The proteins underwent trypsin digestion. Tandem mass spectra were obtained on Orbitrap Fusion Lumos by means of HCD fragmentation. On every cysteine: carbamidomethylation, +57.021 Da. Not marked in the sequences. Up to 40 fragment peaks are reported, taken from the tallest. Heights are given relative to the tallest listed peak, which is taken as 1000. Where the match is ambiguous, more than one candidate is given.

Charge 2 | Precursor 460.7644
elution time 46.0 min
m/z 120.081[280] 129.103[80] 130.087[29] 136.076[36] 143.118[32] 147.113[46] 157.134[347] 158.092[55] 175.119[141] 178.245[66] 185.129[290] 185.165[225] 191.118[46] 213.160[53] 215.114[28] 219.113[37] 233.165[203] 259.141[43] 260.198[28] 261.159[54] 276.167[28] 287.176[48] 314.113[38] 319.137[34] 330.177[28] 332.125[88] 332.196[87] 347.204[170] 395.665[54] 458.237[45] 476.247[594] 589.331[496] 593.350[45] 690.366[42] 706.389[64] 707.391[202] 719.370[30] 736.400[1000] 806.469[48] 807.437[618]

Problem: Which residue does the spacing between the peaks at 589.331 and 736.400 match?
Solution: The difference is 147.069, which corresponds to phenylalanine (F), residue mass 147.068.

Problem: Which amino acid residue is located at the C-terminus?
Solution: Residue: arginine (R).

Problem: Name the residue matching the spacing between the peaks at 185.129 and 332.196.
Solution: The gap amounts to 147.067; the matching residue is phenylalanine (F) at residue mass 147.068.

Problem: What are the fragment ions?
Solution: 175.12 (y1) | 276.17 (y2) | 347.20 (y3) | 476.25 (y4) | 589.33 (y5) | 736.40 (y6) | 807.44 (y7) | 185.13 (b2) | 332.20 (b3) | 158.09 (y1-17) | 259.14 (y2-17) | 330.18 (y3-17) | 458.24 (y4-18) | 719.37 (y6-17) | 157.13 (a2) | 191.12 (internal-AF-28) | 219.11 (internal-AF) | 233.17 (internal-FI-28) | 261.16 (internal-FI) | 120.08 (imm(F))

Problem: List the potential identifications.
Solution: IAFIEATR
Confidence: 99%